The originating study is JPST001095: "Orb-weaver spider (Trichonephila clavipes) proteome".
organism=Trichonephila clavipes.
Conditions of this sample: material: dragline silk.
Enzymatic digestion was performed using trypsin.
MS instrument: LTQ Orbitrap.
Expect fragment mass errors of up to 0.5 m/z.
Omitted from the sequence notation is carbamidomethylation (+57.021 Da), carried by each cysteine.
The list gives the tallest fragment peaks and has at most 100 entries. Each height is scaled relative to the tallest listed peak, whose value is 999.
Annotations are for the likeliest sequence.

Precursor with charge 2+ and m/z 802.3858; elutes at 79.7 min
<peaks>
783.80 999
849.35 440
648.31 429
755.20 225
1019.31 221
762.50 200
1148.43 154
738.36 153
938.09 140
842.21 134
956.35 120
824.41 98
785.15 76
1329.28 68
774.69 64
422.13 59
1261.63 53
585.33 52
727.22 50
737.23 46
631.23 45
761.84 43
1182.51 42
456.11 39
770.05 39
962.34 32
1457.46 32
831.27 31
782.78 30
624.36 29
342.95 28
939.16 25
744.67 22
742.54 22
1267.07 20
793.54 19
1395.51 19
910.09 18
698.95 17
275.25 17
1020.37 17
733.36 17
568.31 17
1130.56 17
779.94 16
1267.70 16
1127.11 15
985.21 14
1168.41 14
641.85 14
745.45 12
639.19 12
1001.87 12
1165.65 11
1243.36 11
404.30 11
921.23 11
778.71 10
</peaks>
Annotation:
422.13	y3
648.31	y5
762.50	y6
849.35	y7
962.34	y8
1019.31	y9
1148.43	y10
1261.63	y11
744.67	y13^2
342.95	b3
456.11	b4
585.33	b5
755.20	b7
842.21	b8
956.35	b9
1182.51	b11
1329.28	b12
1457.46	b13
831.27	y7-H2O
624.36	b6-H2O
737.23	b7-H2O
738.36	b7-NH3
824.41	b8-H2O
727.22	a7
1020.37	y9 isotope
Best candidate: DNIIEGISNPEM(+15.99)QK
Posterior probability: 99%
Also possible: -
Modified residues: oxidation on M12 | Calculated monoisotopic mass: 1602.7559 Da | Precursor mass error: +0.7 ppm | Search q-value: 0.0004 | Protein match: Spider silk-constituting element SpiCE-NMa1 (SpiCE-NMa1, A0A8X6WFD3) | Residues: 72-85 | Taxon: Trichonephila clavipes | Observed mass: 1602.757 Da | Order taken from the database: N2-I3, P10-E11